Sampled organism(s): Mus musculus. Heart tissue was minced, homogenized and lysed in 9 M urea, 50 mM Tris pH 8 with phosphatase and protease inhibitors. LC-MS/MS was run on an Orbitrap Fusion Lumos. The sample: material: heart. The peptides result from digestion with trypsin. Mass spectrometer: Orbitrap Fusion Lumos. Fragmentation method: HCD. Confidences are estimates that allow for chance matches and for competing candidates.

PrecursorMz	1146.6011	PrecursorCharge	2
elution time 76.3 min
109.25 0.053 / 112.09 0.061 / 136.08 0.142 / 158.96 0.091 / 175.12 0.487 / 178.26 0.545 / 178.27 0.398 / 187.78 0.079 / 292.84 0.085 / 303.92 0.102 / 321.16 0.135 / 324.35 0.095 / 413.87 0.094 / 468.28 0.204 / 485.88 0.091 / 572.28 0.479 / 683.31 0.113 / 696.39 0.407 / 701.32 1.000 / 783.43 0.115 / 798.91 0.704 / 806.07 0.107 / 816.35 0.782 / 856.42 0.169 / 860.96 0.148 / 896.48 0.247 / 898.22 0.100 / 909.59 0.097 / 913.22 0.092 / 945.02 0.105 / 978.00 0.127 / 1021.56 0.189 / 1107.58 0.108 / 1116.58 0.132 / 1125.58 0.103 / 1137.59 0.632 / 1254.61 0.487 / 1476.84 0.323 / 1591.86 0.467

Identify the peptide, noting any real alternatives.
  [+304.2071]-YLDSVRPLLDDEAYYR, 99%

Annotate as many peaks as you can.
112.09 → imm(R-NH3)
136.08 → imm(Y)
175.12 → y1
321.16 → y2-NH3
468.28 → b1
572.28 → y4
683.31 → y5-H2O
696.39 → b3
701.32 → y5
783.43 → b4
798.91 → y13²⁺
816.35 → y6
856.42 → y14²⁺
860.96 → b12²⁺
896.48 → b13²⁺
978.00 → b14²⁺
1021.56 → b6-NH3
1137.59 → parent-H2O²⁺
1254.61 → y10
1476.84 → b10
1591.86 → b11

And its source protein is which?
Carnitine O-palmitoyltransferase 1, muscle isoform (Cpt1b, Q924X2), residues 188 to 203.

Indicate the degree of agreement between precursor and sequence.
The m/z should be 1146.5952 in theory, so the error is +5.1 ppm.